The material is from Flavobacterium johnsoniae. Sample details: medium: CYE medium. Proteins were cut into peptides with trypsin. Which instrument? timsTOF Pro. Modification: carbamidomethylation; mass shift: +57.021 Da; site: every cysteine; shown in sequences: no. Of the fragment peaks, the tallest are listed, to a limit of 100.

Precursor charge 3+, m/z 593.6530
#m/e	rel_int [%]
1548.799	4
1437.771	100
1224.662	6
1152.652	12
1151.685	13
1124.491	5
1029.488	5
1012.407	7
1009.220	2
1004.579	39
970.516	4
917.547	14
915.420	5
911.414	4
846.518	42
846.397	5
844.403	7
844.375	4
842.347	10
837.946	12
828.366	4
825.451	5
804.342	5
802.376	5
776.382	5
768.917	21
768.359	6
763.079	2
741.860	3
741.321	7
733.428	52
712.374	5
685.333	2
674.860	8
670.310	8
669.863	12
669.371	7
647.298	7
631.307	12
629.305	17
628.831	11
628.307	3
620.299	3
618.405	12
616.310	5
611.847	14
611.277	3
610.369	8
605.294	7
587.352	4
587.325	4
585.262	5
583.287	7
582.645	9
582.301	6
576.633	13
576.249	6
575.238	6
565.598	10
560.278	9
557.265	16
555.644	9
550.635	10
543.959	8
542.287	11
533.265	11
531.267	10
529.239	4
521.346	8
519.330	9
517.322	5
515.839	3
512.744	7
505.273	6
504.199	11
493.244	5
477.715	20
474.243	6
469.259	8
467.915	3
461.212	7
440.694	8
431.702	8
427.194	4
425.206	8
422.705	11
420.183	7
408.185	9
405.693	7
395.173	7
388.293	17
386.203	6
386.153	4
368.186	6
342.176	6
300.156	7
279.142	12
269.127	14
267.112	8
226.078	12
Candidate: NQVTNAFSAIDVMLKK (prob. 99%)
Mods: none
Calculated mass: 1777.9397 Da
Precursor error: -1.4 ppm
Share of listed intensity explained: 41%
Cleavages seen: 11 of 15
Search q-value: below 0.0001
Protein match: LemA protein (SAMN05444388_106140, A0A1M5Q0B3)
Protein positions: 27-42
Organism: Flavobacterium johnsoniae
Order taken from the database: N1-Q2, T4-N5, L14-K16
Fragment assignments: 226.078 b2-NH3, 300.156 int. AID, 342.176 b3, 386.203 int. VTNA, 388.293 y3, 425.206 b4-H2O, 519.330 y4, 557.265 b5, 611.277 b6-NH3, 611.847 y11(2+), 618.405 y5, 628.307 b6, 733.428 y6, 768.917 y14(2+), 844.403 b8-H2O, 846.518 y7, 915.420 b9-H2O, 917.547 y8, 1004.579 y9, 1029.488 b10-NH3, 1437.771 y13